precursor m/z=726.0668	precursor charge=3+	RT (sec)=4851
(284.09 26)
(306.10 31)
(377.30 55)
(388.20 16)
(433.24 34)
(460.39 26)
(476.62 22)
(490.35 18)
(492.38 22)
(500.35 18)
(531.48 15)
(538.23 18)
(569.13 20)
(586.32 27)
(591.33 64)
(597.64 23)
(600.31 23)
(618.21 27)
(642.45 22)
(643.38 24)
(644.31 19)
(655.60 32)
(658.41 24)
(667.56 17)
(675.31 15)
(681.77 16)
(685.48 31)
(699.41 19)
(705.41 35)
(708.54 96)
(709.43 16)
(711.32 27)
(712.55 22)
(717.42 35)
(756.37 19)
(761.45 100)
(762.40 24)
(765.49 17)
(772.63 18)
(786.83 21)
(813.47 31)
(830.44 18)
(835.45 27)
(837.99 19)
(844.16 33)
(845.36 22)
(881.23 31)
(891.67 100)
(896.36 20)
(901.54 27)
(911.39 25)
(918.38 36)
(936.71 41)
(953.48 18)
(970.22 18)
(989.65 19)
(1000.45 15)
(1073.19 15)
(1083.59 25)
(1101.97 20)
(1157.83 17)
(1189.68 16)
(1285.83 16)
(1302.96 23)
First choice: LASNTVVATIMSNLGLTLAMR (very strong)
Elemental formula: C93H166N26O29S2
Share of listed intensity explained: 37%
Bonds covered: 9 of 20
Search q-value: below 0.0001
Protein match: Phosphoglucosamine mutase (glmM, U1F6J0)
Location: 278-298
Taxon: Cutibacterium granulosum
Stretches of unproven order: L1-V6, T9-M11, S12-L14, G15-L16, M20-R21
Labelled peaks: [(306.10, "y2"), (377.30, "y3"), (490.35, "y4"), (538.23, "y10++"), (586.32, "b6"), (591.33, "y5"), (685.48, "b7"), (699.41, "b14-H2O++"), (708.54, "b14++"), (756.37, "b8"), (761.45, "y7"), (762.40, "y7 isotope"), (844.16, "b17++"), (891.67, "b18-H2O++"), (1083.59, "b11-H2O")]

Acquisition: The origin of the sample is Cutibacterium granulosum DSM 20700. Enzyme: trypsin. Fragmentation: CID; instrument: Orbitrap Fusion Lumos. MS2 resolution: low (0.5 m/z tolerance).